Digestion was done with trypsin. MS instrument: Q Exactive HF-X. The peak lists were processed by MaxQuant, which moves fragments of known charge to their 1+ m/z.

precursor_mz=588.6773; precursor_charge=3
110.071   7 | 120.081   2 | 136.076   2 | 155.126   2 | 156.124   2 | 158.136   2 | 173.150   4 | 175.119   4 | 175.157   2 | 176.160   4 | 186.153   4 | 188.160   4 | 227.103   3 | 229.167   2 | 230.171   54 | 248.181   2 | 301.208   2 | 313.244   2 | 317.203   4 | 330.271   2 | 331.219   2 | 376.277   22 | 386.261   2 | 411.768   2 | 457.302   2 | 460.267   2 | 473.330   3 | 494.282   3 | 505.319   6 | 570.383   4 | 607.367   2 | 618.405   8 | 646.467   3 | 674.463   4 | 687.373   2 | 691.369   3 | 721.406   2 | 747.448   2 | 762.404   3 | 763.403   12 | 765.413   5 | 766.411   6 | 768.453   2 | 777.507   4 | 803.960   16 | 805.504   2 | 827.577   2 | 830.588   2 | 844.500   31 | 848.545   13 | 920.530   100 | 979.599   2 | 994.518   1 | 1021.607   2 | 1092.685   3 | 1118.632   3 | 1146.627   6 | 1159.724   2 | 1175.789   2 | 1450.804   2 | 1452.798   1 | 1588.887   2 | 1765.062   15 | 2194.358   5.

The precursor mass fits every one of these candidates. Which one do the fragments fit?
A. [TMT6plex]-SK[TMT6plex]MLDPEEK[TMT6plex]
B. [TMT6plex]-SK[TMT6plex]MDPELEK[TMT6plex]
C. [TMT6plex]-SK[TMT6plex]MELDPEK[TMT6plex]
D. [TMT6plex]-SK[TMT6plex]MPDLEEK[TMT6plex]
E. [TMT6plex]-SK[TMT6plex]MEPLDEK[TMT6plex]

Option B: [TMT6plex]-SK[TMT6plex]MDPELEK[TMT6plex].

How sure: 99%
Ion assignments: internal PE at 227.103 | intact tag at 230.171 | b1 at 317.203 | y1 at 376.277 | y2 at 505.319 | y3 at 618.405 | a2 at 646.467 | b2 at 674.463 | y4 at 747.448 | a3 at 777.507 | b3 at 805.504 | y5 at 844.500 | b4 at 920.530 | a6 at 1118.632 | b6 at 1146.627